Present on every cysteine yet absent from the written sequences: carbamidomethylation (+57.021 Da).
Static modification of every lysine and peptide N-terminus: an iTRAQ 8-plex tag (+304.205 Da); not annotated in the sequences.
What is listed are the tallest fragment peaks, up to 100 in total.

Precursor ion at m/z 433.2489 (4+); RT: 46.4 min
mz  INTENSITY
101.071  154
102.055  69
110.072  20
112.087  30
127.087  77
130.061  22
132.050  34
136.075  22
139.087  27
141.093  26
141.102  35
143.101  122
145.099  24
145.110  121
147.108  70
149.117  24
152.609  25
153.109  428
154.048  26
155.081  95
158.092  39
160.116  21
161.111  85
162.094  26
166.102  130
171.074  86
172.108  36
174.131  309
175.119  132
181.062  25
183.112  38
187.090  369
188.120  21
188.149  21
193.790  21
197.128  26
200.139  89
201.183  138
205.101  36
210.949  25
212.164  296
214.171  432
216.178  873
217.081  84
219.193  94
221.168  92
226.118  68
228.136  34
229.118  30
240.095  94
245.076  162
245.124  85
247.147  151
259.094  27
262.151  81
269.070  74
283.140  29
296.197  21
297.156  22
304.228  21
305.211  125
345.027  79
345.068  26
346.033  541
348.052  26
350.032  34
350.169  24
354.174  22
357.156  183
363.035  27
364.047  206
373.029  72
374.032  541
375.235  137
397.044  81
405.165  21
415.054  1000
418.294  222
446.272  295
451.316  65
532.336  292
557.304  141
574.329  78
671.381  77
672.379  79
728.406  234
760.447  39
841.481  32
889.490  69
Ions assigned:
446.272,y_4
532.336,b_2
728.406,y_7
418.294,b_1
101.071,immonium Q
557.304,y_5-NH3
375.235,y_3
175.119,y_1
305.211,tag ion
245.124,y_2-NH3
262.151,y_2
574.329,y_5
671.381,y_6
102.055,immonium E
889.490,b_5
158.092,y_1-NH3
760.447,b_4
841.481,y_8
112.087,immonium R-NH3
188.120,y_3 2+
Candidate sequences:
1) LNIDEIGPQALSR | high
Modifications: only the fixed ones
Formula: C68[13C]7H128N21[15N]O24
Protein: Beta globin (Q8JH87)
Neutral mass: 1728.966 Da
Residues whose order the peaks leave open: I3-D4

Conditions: Proteins were subjected to digestion with trypsin. Run on Q Exactive.